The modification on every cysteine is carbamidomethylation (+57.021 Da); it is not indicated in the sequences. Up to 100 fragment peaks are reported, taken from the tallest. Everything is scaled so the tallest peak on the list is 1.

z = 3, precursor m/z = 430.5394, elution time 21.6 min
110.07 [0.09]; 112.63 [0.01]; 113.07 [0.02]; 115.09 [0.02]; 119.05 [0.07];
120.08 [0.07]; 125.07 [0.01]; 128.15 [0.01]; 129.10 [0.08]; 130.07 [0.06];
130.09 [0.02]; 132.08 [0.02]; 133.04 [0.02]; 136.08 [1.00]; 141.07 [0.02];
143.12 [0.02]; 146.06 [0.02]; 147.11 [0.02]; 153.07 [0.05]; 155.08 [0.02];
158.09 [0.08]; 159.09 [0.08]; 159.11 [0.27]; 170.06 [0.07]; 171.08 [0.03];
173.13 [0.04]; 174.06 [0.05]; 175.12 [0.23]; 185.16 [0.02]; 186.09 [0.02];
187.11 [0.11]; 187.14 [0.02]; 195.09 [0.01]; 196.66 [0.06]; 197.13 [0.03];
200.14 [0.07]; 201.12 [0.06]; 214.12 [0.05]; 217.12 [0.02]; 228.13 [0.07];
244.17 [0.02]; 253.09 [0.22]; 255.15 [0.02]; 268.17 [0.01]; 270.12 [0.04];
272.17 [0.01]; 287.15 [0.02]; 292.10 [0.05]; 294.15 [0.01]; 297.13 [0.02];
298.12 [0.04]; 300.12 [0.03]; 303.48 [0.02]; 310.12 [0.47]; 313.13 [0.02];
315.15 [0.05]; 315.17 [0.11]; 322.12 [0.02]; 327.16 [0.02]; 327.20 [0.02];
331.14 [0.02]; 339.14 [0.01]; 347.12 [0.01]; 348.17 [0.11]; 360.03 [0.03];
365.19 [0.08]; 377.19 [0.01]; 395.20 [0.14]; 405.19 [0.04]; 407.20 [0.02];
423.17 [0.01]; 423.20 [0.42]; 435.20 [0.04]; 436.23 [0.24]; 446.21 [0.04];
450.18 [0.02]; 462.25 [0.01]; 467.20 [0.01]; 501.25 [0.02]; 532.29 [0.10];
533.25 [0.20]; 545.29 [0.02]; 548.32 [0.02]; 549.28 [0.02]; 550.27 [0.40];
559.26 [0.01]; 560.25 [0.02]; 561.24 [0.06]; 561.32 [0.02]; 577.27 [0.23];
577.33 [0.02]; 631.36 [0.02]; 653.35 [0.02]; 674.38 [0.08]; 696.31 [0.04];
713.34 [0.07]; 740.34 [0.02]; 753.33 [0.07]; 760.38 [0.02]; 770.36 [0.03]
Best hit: DHGLPGYNAW[Trp->Kynurenin]R
Probability: 0.90
Other possibilities: none found
Modifications: oxidation to kynurenine on W10 | Monoisotopic mass: 1288.5949 Da | Mass error: +1.2 ppm | Matched intensity: 63% | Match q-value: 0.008 | Observed mass: 1288.596 Da
Annotated peaks: {"110.07": "immonium H", "136.08": "immonium Y", "155.08": "int. PG", "158.09": "y1-NH3", "159.09": "immonium W", "175.12": "y1", "186.09": "int. NA", "195.09": "int. HG", "253.09": "b2", "268.17": "int. GLP", "292.10": "b3-H2O", "310.12": "b3", "348.17": "y2-NH3", "365.19": "y2", "395.20": "a4", "405.19": "b4-H2O", "423.20": "b4", "436.23": "y3", "533.25": "y4-NH3", "549.28": "a6", "550.27": "y4", "559.26": "b6-H2O", "577.27": "b6", "696.31": "y5-NH3", "713.34": "y5", "740.34": "b7", "753.33": "y6-NH3", "770.36": "y6"}

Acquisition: organism=Homo sapiens. The sample: material: sputum. Proteins were digested with trypsin. The instrument in this experiment was Q Exactive HF.